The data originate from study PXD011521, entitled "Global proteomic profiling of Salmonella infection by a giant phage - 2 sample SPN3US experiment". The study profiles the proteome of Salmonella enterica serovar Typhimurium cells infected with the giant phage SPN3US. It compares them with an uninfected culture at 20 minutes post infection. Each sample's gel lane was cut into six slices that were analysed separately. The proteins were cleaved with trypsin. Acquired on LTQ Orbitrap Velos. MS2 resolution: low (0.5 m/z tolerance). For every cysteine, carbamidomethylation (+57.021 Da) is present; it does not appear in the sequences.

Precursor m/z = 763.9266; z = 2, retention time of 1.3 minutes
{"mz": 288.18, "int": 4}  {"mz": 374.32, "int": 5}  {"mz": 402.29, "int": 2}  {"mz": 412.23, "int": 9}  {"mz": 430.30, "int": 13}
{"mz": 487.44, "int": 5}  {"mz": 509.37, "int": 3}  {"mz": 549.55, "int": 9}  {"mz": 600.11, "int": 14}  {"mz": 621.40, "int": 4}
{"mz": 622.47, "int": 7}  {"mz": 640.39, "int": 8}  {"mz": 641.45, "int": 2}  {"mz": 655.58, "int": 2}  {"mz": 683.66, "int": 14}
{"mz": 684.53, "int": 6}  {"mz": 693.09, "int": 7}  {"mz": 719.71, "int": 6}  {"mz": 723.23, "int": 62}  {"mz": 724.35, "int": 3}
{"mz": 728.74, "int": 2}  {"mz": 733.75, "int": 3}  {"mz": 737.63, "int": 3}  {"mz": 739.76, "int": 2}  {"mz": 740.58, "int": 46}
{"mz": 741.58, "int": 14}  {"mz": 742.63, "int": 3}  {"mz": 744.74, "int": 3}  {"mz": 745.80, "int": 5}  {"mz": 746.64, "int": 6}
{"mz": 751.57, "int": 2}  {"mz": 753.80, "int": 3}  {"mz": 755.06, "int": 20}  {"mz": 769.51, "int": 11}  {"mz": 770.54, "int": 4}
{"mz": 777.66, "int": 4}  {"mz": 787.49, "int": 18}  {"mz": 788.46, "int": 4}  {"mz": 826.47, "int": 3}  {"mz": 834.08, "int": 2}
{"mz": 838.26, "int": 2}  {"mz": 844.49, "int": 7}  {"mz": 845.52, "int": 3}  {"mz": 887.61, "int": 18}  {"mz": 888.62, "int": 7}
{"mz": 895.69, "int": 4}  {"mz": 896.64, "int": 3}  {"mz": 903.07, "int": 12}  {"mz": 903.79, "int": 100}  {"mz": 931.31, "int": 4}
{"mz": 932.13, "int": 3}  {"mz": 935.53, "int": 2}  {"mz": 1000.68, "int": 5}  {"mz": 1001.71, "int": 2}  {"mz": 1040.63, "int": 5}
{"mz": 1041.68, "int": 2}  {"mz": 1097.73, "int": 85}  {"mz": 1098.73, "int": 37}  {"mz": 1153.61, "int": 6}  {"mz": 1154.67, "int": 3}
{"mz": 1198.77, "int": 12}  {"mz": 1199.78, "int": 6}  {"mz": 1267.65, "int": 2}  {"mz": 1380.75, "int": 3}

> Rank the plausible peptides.
AAGETPLFGPVLNIK - 99%

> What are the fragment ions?
1097.73 -> y10+; 740.58 -> y7+; 1098.73 -> y10+ isotope; 755.06 -> prec-H2O++; 787.49 -> b8+; 887.61 -> y8+; 741.58 -> y7+ isotope; 683.66 -> y6+; 600.11 -> y11++; 430.30 -> b5+; 1198.77 -> y11+; 769.51 -> b8-H2O+; 549.55 -> y10++; 412.23 -> b5-H2O+; 640.39 -> b7+; 622.47 -> b7-H2O+; 844.49 -> b9+; 888.62 -> y8+ isotope; 693.09 -> y13++; 1199.78 -> y11+ isotope; 1153.61 -> b12+; 684.53 -> y6+ isotope; 487.44 -> y4+; 374.32 -> y3+; 1040.63 -> b11+; 1000.68 -> y9+; 788.46 -> b8+ isotope; 770.54 -> b8-H2O+ isotope; 826.47 -> b9-H2O+; 845.52 -> b9+ isotope; 1380.75 -> b14+; 1154.67 -> b12+ isotope; 509.37 -> b6-H2O+; 1041.68 -> b11+ isotope; 641.45 -> b7+ isotope; 1001.71 -> y9+ isotope; 402.29 -> a5+; 1267.65 -> b13+

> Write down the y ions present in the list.
y3, y4, y6, y7, y8, y9, y10, y11 and y13.

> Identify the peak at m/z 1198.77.
The ion y11+ accounts for m/z 1198.77: the last 11 residues (TPLFGPVLNIK), charge 1+.

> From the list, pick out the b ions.
b5, b7, b8, b9, b11, b12, b13 and b14.

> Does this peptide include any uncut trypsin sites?
Zero missed sites.